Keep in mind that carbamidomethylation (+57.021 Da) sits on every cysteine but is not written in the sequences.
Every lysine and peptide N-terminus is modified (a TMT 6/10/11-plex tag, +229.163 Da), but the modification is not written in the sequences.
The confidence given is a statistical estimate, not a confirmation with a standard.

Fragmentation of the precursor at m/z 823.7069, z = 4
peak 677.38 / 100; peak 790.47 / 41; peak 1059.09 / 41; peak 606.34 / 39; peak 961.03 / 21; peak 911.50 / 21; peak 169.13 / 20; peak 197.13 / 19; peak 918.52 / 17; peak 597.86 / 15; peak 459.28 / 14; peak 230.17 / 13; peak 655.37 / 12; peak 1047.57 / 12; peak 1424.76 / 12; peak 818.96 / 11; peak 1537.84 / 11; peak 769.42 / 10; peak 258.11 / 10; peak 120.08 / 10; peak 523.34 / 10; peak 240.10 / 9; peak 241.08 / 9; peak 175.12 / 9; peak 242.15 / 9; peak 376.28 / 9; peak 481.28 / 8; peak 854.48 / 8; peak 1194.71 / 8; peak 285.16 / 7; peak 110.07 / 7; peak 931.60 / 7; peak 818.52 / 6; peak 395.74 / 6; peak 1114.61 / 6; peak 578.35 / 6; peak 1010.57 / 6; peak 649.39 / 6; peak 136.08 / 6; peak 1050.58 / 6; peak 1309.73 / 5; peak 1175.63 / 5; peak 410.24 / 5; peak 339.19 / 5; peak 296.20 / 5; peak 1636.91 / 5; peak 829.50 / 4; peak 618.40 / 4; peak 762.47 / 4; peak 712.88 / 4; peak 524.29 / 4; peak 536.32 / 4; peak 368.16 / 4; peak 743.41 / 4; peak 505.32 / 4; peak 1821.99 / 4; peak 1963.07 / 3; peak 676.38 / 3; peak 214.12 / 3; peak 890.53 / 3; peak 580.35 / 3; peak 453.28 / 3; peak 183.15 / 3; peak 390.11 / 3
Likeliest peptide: ASAFALQEQPVVNAVIDDATKEVVYR 0.99
Elemental formula: C142[13C]8H241N35[15N]2O45 | Backbone bonds with an ion: 18 of 25 | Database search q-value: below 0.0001 | From protein: Dihydrolipoyllysine-residue succinyltransferase component of 2-oxoglutarate dehydrogenase complex, mitochondrial (Dlst, Q9D2G2) | Organism: Mus musculus | Precursor neutral mass: 3290.798 Da | Order not fixed by the main ion series: A1-A3, A19-E22, V23-Y25
Identified fragments: immonium F 120.08, immonium Y 136.08, internal PV-CO 169.13, y1 175.12, internal PV 197.13, internal VN 214.12, tag ion 230.17, internal QE-H2O 240.10, internal LQ 242.15, internal QE 258.11, internal VNA 285.16, internal PVV 296.20, internal PVVN 410.24, b3 459.28, internal PVVNA 481.28, y4 536.32, a4 578.35, internal PVVNAV 580.35, y8++ 597.86, b4 606.34, a5 649.39, y9++ 655.37, b5 677.38, y10++ 712.88, a6 762.47, y11++ 769.42, b6 790.47, y12++ 818.96, y13++ 854.48, a7 890.53, y14++ 911.50, b7 918.52, y15++ 961.03, y16++ 1010.57, b8 1047.57, y17-NH3++ 1050.58, y17++ 1059.09, y18-NH3++ 1114.61, b9 1175.63, y8 1194.71, y9 1309.73, y10 1424.76, y11 1537.84, y12 1636.91, y14 1821.99

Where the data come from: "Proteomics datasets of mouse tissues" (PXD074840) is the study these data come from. organism=Mus musculus. Tissue-resolved proteome and N-glycoproteome atlas of adult male and female C57BL/6N mice across many tissues. Each tissue was analysed as a TMT 11-plex set of five males and five females plus a pooled reference. Sample details: strain: C57BL/6N; sex: male and female mixed in TMT set. Digestion of the proteins employed trypsin. Acquired on Orbitrap Exploris 240 with HCD.